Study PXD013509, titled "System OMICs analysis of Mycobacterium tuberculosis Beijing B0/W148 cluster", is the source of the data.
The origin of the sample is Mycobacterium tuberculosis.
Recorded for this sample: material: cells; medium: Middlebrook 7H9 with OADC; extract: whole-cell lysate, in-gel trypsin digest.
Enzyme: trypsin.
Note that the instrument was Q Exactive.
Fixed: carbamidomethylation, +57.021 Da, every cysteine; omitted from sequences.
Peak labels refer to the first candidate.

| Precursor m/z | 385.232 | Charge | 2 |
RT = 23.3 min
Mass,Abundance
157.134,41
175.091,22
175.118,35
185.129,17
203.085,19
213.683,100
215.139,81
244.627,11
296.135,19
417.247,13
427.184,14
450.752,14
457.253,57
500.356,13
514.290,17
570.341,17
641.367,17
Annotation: a2 (157.134); y1 (175.118); b2 (185.129); y3 (417.247); y4 (514.290)
Putative peptide: ALAPLER
Confidence: confident
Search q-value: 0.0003
Measured neutral mass: 768.449 Da